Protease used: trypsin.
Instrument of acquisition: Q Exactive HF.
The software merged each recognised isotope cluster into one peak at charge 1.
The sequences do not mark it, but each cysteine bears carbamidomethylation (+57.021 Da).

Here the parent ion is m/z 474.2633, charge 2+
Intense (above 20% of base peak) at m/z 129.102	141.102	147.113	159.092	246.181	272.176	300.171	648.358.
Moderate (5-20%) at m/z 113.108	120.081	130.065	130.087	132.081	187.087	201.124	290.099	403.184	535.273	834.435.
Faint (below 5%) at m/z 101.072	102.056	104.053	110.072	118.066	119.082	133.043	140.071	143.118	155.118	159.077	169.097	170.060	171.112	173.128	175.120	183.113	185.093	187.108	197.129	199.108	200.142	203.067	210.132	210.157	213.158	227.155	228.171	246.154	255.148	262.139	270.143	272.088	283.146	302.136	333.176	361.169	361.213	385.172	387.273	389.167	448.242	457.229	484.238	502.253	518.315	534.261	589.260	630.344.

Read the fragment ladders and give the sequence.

Charge 2+ and m/z 474.2633 put the neutral mass of the precursor at 946.512 Da.

y series, read from the C-terminus, starting from water plus a proton (19.018):
y1 147.113: +128.095 = K
y2 246.181: +99.068 = V
y3 361.213: +115.032 = D
y4 448.242: +87.029 = S
y5 535.273: +87.031 = S
y6 648.358: +113.085 = L/I
y7 834.435: +186.077 = W
Subtract the last y ion from the whole peptide (MH+): 113.08 = L/I

The assignment is IWLSSDVK, and calculation gives its mass as 946.512 Da. The masses do not tell L from I, so that choice is not read from the ladders.

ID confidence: secure
Assigned peaks:
272.18 a2
648.36 y6
159.09 immonium W
246.18 y2
129.10 y1-H2O
147.11 y1
300.17 b2
535.27 y5
130.09 y1-NH3
834.44 y7
403.18 internal-LSSD
290.10 internal-SSD
201.12 internal-LS
448.24 y4
389.17 internal-SSDV
272.09 internal-SSD-H2O
173.13 internal-LS-CO
228.17 y2-H2O
630.34 y6-H2O
183.11 internal-LS-H2O
361.21 y3
302.14 internal-SDV
203.07 internal-SD